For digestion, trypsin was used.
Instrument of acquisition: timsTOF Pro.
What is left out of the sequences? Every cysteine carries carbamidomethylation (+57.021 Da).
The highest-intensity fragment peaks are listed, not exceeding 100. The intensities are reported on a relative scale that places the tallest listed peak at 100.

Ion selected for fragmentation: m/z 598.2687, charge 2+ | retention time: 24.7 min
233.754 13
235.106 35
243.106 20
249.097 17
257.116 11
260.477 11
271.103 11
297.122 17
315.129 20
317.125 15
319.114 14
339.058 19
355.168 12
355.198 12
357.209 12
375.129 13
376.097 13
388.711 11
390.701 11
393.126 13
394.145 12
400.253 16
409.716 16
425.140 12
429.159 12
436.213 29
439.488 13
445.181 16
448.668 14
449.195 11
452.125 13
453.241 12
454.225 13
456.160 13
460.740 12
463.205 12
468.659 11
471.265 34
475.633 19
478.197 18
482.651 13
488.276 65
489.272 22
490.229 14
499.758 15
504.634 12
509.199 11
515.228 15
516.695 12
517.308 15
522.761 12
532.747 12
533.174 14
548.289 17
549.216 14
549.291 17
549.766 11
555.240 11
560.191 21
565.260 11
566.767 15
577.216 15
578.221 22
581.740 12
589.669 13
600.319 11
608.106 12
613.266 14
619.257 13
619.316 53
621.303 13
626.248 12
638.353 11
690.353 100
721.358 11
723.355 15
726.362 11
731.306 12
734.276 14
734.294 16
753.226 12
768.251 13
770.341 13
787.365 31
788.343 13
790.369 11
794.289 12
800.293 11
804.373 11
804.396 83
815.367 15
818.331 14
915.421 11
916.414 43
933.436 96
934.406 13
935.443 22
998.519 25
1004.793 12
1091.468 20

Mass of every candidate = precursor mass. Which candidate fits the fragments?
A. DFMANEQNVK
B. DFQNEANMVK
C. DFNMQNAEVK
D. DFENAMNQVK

D

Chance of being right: 99%
What each peak is: a2 at 235.106, int. ENA at 315.129, int. NAM at 317.125, y3-NH3 at 357.209, int. AMNQ at 445.181, y4 at 488.276, b5-NH3 at 560.191, b5 at 577.216, y5 at 619.316, y6 at 690.353, y7-NH3 at 787.365, y7 at 804.396, y8-H2O at 915.421, y8-NH3 at 916.414, y8 at 933.436